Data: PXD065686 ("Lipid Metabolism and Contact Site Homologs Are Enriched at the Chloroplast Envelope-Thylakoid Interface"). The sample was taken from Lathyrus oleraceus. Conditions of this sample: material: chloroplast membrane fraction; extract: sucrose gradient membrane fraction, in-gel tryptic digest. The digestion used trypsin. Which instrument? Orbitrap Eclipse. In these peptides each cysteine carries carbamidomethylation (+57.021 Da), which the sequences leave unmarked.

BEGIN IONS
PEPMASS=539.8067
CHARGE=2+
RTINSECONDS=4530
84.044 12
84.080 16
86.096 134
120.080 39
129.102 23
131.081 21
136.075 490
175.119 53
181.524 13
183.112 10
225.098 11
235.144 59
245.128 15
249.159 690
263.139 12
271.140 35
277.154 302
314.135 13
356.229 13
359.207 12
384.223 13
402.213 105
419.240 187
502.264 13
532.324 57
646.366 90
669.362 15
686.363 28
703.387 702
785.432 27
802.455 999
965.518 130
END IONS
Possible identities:
1) LYVGNLPFR (99%)
Mods: none; Molecular formula: C52H79N13O12; Calculated monoisotopic mass: 1077.5971 Da; Mass error: +1.6 ppm; Explained intensity: 96%; Bond coverage: 7 of 8; Neutral mass: 1077.599 Da; Order taken from the database: P7-F8
Ions assigned:
L/I immonium: 86.096
F immonium: 120.080
Y immonium: 136.075
y1: 175.119
YV-CO internal: 235.144
PF internal: 245.128
a2: 249.159
YV internal: 263.139
VGN internal: 271.140
b2: 277.154
VGNL internal: 384.223
y3-NH3: 402.213
y3: 419.240
y4: 532.324
y5: 646.366
y6-NH3: 686.363
y6: 703.387
y7-NH3: 785.432
y7: 802.455
y8: 965.518